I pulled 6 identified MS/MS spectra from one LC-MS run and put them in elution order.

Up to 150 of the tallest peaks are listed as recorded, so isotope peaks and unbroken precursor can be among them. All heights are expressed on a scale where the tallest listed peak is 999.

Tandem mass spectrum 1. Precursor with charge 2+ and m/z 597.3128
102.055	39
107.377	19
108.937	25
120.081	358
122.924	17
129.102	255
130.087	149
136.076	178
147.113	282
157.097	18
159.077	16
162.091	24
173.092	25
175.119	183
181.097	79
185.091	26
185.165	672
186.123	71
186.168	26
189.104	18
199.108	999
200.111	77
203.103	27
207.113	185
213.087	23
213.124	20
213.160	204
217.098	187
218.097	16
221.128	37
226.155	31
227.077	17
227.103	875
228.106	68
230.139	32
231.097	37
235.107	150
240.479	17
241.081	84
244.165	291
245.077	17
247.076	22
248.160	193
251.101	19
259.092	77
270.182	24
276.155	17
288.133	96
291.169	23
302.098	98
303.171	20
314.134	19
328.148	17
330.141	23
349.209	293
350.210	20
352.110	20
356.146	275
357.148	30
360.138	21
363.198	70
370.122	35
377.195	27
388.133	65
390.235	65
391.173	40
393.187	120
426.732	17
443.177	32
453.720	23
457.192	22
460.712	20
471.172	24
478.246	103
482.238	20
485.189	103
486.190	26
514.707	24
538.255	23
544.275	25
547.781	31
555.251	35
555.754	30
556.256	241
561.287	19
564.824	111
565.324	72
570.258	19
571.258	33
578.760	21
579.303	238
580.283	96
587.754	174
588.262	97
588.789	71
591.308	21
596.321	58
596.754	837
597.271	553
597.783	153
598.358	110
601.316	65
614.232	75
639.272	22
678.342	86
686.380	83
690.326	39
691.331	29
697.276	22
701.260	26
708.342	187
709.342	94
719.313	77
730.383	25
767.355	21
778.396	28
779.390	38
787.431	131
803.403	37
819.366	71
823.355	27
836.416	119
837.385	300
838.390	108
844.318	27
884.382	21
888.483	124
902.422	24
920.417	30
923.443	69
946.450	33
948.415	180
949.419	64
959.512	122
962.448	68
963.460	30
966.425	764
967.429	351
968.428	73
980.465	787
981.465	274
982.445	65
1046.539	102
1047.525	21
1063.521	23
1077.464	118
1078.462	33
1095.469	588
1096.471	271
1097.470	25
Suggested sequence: FSATTSNQIPK
ID confidence: secure, 99%
Modified residues: none; Chemical formula: C52H84N14O18; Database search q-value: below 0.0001
Peaks accounted for:
- y1, 147.11
- y2, 244.17
- y6, 686.38
- y7, 787.43
- y8, 888.48
- y9, 959.51
- y10, 1046.54
- b2, 235.11
- b8, 837.39
- b10, 1047.53
- y1-18, 129.10
- y1-17, 130.09
- y2-18, 226.16
- b2-18, 217.10
- b3-18, 288.13
- b8-18, 819.37
- a2, 207.11
- prec-17^2+, 588.79
- SNQ internal, 330.14
- imm. F, 120.08
- b8 13C, 838.39

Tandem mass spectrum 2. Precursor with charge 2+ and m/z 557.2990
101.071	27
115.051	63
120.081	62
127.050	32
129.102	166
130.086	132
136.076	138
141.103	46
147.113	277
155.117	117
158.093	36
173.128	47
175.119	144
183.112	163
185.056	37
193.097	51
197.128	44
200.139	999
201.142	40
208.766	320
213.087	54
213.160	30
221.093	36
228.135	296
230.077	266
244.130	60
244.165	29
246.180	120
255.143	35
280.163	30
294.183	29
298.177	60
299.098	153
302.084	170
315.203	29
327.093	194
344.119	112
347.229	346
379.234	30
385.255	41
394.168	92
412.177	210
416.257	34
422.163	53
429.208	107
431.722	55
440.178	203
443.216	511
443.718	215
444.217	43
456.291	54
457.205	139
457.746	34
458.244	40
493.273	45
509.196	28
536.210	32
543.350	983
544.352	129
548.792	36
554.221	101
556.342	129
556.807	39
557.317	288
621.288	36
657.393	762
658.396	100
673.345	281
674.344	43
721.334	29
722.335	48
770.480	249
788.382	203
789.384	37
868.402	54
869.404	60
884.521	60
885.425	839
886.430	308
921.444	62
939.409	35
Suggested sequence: GGDNLNPVTVK
ID confidence: secure, 99%
Modified residues: none; Chemical formula: C47H80N14O17; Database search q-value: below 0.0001
Peaks accounted for:
- y1, 147.11
- y2, 246.18
- y3, 347.23
- y5, 543.35
- y6, 657.39
- y7, 770.48
- y8, 884.52
- b2, 115.05
- b3, 230.08
- b4, 344.12
- b5, 457.21
- y1-18, 129.10
- y1-17, 130.09
- b4-17, 327.09
- b5-17, 440.18
- b6-17, 554.22
- a5, 429.21
- prec-17^2+, 548.79
- PVT internal, 298.18
- y5 13C, 544.35
- y6 13C, 658.40

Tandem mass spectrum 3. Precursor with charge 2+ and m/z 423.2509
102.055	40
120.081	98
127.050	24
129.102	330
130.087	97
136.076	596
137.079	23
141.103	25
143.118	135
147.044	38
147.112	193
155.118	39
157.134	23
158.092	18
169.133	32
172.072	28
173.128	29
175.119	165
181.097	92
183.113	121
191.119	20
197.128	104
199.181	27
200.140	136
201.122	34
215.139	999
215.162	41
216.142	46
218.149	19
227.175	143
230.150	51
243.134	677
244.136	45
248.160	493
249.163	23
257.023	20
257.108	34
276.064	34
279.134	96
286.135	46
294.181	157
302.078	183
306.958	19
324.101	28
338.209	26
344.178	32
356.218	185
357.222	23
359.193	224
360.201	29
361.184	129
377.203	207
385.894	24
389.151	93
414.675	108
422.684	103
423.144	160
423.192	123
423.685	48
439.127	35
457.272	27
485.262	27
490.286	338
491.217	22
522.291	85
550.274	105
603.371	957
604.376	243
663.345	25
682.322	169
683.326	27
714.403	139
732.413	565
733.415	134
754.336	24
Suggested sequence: LELLETK
ID confidence: secure, 99%
Modified residues: none; Chemical formula: C38H68N8O13; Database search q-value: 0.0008
Peaks accounted for:
- y1, 147.11
- y2, 248.16
- y3, 377.20
- y4, 490.29
- y5, 603.37
- y6, 732.41
- b2, 243.13
- b3, 356.22
- y1-18, 129.10
- y1-17, 130.09
- y2-18, 230.15
- y3-18, 359.19
- y6-18, 714.40
- b3-18, 338.21
- a2, 215.14
- LL-28 internal, 199.18
- LL internal, 227.18
- ELLE internal, 485.26
- imm. E, 102.06
- a2 13C, 216.14
- b2 13C, 244.14
- y2 13C, 249.16
- b3 13C, 357.22
- y5 13C, 604.38
- y6 13C, 733.42

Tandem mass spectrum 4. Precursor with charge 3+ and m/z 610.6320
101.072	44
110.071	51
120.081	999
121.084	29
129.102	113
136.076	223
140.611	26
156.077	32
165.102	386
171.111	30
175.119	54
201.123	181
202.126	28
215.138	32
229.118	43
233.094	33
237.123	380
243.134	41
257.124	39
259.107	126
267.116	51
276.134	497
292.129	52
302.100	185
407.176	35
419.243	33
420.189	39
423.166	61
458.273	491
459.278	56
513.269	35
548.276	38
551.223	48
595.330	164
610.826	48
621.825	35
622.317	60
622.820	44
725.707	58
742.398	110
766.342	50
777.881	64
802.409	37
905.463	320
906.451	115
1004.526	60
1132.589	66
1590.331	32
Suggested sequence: FQMYQQVYFHPVSR
ID confidence: secure, 99%
Modified residues: none; Chemical formula: C86H120N22O21S; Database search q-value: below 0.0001
Peaks accounted for:
- y1, 175.12
- y4, 458.27
- y5, 595.33
- y6, 742.40
- y7, 905.46
- y8, 1004.53
- y9, 1132.59
- y12^2+, 777.88
- b2, 276.13
- b3, 407.18
- y10-18^2+, 621.83
- y10-17^2+, 622.32
- b2-17, 259.11
- QQ internal, 257.12
- YQ internal, 292.13
- YQQ internal, 420.19
- QMY internal, 423.17
- imm. Q, 101.07
- imm. H, 110.07
- imm. F, 120.08
- imm. Y, 136.08
- imm. F 13C, 121.08
- y4 13C, 459.28
- y10-17^2+ 13C, 622.82

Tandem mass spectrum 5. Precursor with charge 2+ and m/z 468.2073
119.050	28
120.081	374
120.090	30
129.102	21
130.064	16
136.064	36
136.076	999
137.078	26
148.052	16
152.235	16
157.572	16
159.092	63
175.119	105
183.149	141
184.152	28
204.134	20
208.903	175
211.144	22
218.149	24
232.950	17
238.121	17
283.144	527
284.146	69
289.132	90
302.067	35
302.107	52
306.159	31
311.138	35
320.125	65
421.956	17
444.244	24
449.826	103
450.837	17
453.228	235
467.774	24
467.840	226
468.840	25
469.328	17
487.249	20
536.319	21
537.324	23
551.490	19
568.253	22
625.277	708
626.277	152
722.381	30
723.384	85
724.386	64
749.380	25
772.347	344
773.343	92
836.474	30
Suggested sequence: YFGDFMR
ID confidence: secure, 99%
Modified residues: none; Chemical formula: C44H58N10O11S; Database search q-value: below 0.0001
Peaks accounted for:
- y1, 175.12
- y2, 306.16
- y3, 453.23
- y4, 568.25
- y5, 625.28
- y6, 772.35
- b2, 311.14
- y2-17, 289.13
- a2, 283.14
- FGD internal, 320.13
- imm. F, 120.08
- imm. Y, 136.08
- imm. Y 13C, 137.08
- a2 13C, 284.15
- y5 13C, 626.28
- y6 13C, 773.34

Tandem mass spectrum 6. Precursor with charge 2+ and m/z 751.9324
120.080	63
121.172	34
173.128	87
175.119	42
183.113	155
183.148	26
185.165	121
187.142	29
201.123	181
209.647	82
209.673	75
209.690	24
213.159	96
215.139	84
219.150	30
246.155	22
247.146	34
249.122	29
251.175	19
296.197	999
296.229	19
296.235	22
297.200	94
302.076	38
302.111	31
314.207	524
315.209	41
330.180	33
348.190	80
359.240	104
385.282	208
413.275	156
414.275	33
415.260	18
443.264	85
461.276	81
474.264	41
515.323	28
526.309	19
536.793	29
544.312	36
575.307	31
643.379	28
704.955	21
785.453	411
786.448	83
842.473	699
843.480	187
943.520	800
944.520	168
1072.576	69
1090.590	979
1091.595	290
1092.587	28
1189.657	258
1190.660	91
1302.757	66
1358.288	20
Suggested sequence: VTLVFTGPLTDLAR
ID confidence: secure, 99%
Modified residues: none; Chemical formula: C69H115N17O20; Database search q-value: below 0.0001
Peaks accounted for:
- y1, 175.12
- y2, 246.16
- y3, 359.24
- y4, 474.26
- y7, 785.45
- y8, 842.47
- y9, 943.52
- y10, 1090.59
- y11, 1189.66
- b2, 201.12
- b3, 314.21
- b4, 413.28
- y10-18, 1072.58
- y10-18^2+, 536.79
- b2-18, 183.11
- b3-18, 296.20
- b6-18, 643.38
- a2, 173.13
- a4, 385.28
- LV-28 internal, 185.17
- TL-28 internal, 187.14
- LV internal, 213.16
- TL internal, 215.14
- VF-28 internal, 219.15
- VF internal, 247.15
- FT internal, 249.12
- VFT-18 internal, 330.18
- VFT internal, 348.19
- TLVF internal, 461.28
- imm. F, 120.08
- b3-18 13C, 297.20
- b3 13C, 315.21
- b4 13C, 414.28
- y8 13C, 843.48
- y9 13C, 944.52
- y10 13C, 1091.60
- y11 13C, 1190.66

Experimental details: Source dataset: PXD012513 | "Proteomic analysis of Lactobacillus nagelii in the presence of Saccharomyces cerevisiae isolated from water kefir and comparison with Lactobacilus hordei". Label-free proteomics of water kefir lactic acid bacteria (Lactobacillus nagelii and Lactobacillus hordei) grown alone or in co-culture with Saccharomyces cerevisiae, to predict metabolic exchange between bacteria and yeast. Cultures were grown in water kefir medium for 10 h in triplicate; this dataset holds a single-culture L. hordei run. The sample: organism: Liquorilactobacillus hordei; strain: TMW 1.1822; material: whole culture cells; treatment: none (single culture); time: 10 hour; medium: water kefir medium. Digestion enzyme: trypsin. Measured on Q Exactive HF (HCD).